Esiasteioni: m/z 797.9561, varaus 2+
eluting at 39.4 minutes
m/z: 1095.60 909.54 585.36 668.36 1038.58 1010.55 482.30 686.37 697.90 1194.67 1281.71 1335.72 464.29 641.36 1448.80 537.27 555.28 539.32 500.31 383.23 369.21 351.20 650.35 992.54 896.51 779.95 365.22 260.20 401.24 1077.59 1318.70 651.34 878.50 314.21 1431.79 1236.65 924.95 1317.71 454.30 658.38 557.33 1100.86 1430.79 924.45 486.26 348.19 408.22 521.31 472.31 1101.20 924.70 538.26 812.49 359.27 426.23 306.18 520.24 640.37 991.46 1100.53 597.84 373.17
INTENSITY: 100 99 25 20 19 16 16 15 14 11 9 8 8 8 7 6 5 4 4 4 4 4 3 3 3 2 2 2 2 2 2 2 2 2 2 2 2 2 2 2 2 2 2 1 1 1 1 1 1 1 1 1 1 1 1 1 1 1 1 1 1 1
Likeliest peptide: SILSVGEPLNPEVIK [0.99]
Modified residues: none
Calculated mass: 1593.8978 Da
Explained intensity: 88%
Cleavages seen: 12 of 14
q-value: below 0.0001
Observed mass: 1593.898 Da
Identified fragments: 260.20 (y2); 314.21 (b3); 359.27 (y3); 373.17 (int. SVGE); 383.23 (b4-H2O); 401.24 (b4); 472.31 (a5); 482.30 (b5-H2O); 500.31 (b5); 539.32 (b6-H2O); 557.33 (b6); 585.36 (y5); 597.84 (y11++); 641.36 (y12++); 650.35 (int. PLNPEV); 658.38 (a7); 668.36 (b7-H2O); 686.37 (b7); 697.90 (y13++); 812.49 (y7); 878.50 (b9-H2O); 896.51 (b9); 909.54 (y8); 992.54 (b10-H2O); 1010.55 (b10); 1038.58 (y9); 1077.59 (y10-H2O); 1095.60 (y10); 1194.67 (y11); 1236.65 (b12); 1281.71 (y12); 1317.71 (b13-H2O); 1318.70 (b13-H2O isotope); 1335.72 (b13); 1430.79 (b14-H2O); 1431.79 (b14-H2O isotope); 1448.80 (b14)

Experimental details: Sampled organism(s): Staphylococcus aureus. The sample: strain: USA300 JE2; material: cells; medium: tryptic soy agar with 100 mM MgCl2; time: 24 h growth; extract: streptavidin enrichment of probe-labelled proteins. Digestion enzyme: trypsin. Instrument = LTQ Orbitrap; fragmentation = CID.